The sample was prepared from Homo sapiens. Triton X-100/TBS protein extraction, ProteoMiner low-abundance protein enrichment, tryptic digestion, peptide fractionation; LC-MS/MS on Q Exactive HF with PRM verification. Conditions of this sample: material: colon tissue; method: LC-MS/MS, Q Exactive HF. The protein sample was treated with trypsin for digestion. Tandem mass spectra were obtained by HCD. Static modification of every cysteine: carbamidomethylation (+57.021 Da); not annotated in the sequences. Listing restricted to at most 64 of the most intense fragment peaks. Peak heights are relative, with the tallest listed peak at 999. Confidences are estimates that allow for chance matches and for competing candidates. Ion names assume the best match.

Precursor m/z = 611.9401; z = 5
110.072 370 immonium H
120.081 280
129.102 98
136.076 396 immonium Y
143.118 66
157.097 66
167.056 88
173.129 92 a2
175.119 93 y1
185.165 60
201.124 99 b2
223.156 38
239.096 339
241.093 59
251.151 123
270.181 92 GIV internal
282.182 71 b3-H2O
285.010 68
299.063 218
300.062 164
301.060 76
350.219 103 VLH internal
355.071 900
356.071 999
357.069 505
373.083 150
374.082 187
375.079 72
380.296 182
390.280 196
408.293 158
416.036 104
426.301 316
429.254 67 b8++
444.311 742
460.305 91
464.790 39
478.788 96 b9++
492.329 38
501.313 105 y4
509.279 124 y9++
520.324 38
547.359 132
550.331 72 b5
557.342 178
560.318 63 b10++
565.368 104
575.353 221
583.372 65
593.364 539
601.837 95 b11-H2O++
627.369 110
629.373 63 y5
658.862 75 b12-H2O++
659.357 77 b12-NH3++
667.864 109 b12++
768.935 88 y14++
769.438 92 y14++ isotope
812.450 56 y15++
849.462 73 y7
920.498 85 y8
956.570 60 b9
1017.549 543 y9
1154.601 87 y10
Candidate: LSVLHIHGVYTNPSGIVLHPAGYQNVLR as its M+1 isotope 0.90
Molecular formula: C140H220N40O37
Theoretical neutral mass: 3053.6563 Da
Intensity explained: 30%
Measured neutral mass: 3054.664 Da (M+1 peak)
Residues whose order the peaks leave open: L1-S2, V3-H5, I6-G8, T11-N12, G15-L18, G22-Y23, N25-L27